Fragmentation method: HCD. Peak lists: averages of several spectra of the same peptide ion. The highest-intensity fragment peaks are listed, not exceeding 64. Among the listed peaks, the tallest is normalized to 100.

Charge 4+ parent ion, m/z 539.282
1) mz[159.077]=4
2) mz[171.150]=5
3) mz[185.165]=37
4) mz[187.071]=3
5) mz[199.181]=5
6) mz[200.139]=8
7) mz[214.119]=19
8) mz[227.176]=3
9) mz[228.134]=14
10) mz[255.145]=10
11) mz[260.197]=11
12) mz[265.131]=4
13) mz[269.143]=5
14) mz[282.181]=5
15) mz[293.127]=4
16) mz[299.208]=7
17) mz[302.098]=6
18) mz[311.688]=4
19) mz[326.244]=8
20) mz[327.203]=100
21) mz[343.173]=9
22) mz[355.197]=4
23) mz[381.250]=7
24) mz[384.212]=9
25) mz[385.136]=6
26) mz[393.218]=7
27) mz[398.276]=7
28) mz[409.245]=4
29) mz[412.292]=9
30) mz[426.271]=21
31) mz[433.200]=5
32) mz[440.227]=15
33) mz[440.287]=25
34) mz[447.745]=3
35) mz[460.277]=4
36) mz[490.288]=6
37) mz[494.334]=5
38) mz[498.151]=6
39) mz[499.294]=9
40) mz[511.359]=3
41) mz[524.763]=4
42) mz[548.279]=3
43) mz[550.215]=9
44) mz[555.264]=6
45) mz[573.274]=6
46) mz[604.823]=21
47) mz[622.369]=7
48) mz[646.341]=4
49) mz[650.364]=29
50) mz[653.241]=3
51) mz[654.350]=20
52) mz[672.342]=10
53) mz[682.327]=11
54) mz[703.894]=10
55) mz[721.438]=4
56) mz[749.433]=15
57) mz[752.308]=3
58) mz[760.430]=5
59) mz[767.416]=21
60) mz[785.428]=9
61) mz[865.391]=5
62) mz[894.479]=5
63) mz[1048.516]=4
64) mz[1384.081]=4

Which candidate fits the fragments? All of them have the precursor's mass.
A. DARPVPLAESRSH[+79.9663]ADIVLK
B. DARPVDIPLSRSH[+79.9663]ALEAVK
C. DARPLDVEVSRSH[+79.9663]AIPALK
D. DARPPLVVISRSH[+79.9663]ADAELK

Answer: D
Tally of matched b and y ions: 5 for A, 6 for B, 6 for C and 9 for D.

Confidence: 0.99
Explained peaks:
a2 159.077
b2 187.071
y2 260.197
b5 2+ 269.143
b3 343.173
b4 440.227
y4 460.277
a6 622.369
y6 646.341
b6 650.364
a7 721.438
b7 749.433